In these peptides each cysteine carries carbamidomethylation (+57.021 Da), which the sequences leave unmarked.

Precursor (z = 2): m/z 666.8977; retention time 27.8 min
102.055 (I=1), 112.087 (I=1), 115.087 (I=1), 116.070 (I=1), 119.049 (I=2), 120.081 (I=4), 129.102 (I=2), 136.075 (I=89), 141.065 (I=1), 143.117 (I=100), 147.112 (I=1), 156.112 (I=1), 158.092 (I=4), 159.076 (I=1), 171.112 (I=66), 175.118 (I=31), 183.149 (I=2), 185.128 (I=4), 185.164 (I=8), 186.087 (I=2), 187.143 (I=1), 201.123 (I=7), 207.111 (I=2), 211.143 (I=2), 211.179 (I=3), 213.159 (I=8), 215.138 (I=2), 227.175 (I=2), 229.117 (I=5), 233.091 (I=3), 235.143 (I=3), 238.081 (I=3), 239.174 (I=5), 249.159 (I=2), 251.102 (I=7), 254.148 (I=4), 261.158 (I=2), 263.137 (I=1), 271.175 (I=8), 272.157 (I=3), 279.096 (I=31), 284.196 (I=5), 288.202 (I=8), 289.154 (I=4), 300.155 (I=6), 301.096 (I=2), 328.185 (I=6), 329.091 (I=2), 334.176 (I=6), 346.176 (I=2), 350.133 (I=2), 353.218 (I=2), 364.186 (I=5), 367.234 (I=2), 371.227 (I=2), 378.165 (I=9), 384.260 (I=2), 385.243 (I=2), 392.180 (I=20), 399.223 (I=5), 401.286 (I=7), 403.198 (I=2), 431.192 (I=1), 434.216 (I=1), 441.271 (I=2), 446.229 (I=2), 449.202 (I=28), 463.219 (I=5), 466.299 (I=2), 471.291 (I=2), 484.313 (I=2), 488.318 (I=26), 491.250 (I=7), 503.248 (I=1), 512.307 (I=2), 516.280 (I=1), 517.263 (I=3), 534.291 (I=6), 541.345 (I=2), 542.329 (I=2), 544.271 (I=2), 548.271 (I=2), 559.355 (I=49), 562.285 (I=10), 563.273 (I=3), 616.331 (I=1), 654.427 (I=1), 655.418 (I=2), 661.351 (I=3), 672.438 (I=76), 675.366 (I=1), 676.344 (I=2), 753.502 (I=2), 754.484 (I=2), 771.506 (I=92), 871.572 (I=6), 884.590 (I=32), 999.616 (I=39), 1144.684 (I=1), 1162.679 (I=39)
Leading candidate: AVYDIVLASLLR (prob. 0.99)
PTMs: none
Formula: C62H105N15O17
Theoretical neutral mass: 1331.7813 Da
Backbone bonds with an ion: 10 of 11
Order not fixed by the main ion series: A1-V2
Peak assignments: 112.09 imm. R-NH3 | 136.08 imm. Y | 141.07 internal-AS-H2O | 143.12 a2 | 158.09 y1-NH3 | 159.08 internal-AS | 171.11 b2 | 175.12 y1 | 185.13 internal-LA | 185.16 internal-IV-CO | 201.12 internal-SL | 213.16 internal-IV | 227.18 internal-LL | 229.12 internal-DI | 235.14 internal-VY-CO | 251.10 internal-YD-CO | 254.15 internal-LAS-H2O | 263.14 internal-VY | 271.18 y2-NH3 | 272.16 internal-LAS | 279.10 internal-YD | 284.20 internal-VLA | 288.20 y2 | 328.19 internal-DIV | 334.18 b3 | 371.23 internal-VLAS | 378.17 internal-VYD | 384.26 y3-NH3 | 385.24 internal-LASL | 392.18 internal-YDI | 401.29 y3 | 431.19 b4-H2O | 441.27 internal-DIVL | 449.20 b4 | 471.29 y4-NH3 | 488.32 y4 | 491.25 internal-VYDI | 534.29 a5 | 541.35 y5-H2O | 542.33 y5-NH3 | 544.27 b5-H2O | 559.36 y5 | 562.29 b5 | 654.43 y6-H2O | 655.42 y6-NH3 | 661.35 b6 | 672.44 y6 | 753.50 y7-H2O | 754.48 y7-NH3 | 771.51 y7 | 884.59 y8 | 999.62 y9 | 1162.68 y10

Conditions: For digestion, trypsin was used. Data were collected with HCD fragmentation on Q Exactive HF.